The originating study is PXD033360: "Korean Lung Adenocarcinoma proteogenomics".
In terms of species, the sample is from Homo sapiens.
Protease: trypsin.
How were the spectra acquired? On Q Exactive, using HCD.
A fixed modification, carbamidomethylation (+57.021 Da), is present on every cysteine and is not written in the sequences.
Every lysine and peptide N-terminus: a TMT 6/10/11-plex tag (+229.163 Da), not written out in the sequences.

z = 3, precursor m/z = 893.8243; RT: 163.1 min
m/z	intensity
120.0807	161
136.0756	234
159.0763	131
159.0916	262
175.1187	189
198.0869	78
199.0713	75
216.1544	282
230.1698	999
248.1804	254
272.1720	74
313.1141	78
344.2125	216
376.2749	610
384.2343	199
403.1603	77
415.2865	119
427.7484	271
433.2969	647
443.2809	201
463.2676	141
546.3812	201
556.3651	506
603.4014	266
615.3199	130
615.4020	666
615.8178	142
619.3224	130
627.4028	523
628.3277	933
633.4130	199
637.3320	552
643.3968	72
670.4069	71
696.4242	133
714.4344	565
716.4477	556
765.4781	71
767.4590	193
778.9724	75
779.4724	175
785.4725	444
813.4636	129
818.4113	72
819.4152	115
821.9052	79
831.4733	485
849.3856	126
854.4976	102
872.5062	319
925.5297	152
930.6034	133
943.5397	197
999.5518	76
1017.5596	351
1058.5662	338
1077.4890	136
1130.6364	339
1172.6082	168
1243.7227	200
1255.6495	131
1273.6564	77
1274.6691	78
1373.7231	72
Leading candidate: NVLASASADNTVILWDM(ox)SLGK [85%]
Elemental formula: C112[13C]8H197N27[15N]2O37S; Monoisotopic mass: 2678.4355 Da; Precursor mass error: +5.8 ppm; Share of listed intensity explained: 64%; Cleavages seen: 15 of 20; Organism: Homo sapiens; Neutral mass: 2678.451 Da
Interpreted peaks:
y1	376.2749
y2	433.2969
y3	546.3812
y4	633.4130
b1	344.2125
b2	443.2809
b3	556.3651
b4	627.4028
b5	714.4344
b6	785.4725
b7	872.5062
b8	943.5397
b9	1058.5662
b10	1172.6082
b11	1273.6564
y4-H2O	615.4020
y5-CH4SO	716.4477
y6-CH4SO	831.4733
y7-CH4SO	1017.5596
y8-CH4SO	1130.6364
y9-CH4SO	1243.7227
b5-H2O	696.4242
b6-H2O	767.4590
b7-H2O	854.4976
b8-H2O	925.5297
b11-H2O	1255.6495
a2	415.2865
internal AS	159.0763
immonium W	159.0916
whole tag	230.1698
b11 M+1	1274.6691